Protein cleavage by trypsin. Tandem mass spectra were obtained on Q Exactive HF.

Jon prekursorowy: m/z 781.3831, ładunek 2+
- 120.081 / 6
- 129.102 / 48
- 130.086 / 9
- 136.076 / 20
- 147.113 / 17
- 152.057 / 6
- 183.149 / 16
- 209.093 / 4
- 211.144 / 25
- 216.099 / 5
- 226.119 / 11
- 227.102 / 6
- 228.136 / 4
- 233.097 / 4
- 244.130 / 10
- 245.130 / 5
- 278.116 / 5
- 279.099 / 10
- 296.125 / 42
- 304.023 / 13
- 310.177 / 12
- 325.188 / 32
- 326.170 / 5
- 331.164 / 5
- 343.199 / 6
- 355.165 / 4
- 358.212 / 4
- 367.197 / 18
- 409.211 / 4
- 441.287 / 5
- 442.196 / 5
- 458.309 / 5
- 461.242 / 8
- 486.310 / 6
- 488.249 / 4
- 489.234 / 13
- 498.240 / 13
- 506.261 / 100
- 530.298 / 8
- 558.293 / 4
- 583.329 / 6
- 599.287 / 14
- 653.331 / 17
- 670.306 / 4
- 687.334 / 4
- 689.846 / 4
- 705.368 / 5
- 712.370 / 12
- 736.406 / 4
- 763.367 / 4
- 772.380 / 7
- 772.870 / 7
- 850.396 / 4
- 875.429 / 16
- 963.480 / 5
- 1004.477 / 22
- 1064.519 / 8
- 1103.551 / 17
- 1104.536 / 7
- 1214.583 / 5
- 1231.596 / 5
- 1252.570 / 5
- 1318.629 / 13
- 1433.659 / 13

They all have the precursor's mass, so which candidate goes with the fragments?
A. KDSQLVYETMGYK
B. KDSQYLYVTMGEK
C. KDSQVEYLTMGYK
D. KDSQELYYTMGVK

Candidate C: KDSQVEYLTMGYK.

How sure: 99%
Peaks accounted for:
mz,ion
147.113,y1
310.177,y2
367.197,y3
498.240,y4
599.287,y5
712.370,y6
875.429,y7
1004.477,y8
1103.551,y9
1231.596,y10
1318.629,y11
1433.659,y12
244.130,b2
331.164,b3
558.293,b5
687.334,b6
850.396,b7
963.480,b8
1064.519,b9
1252.570,b11
129.102,y1-H2O
130.086,y1-NH3
1214.583,y10-NH3
226.119,b2-H2O
227.102,b2-NH3
442.196,b4-NH3
670.306,b6-NH3
530.298,a5
772.380,prec-H2O++
772.870,prec-NH3++
136.076,immonium Y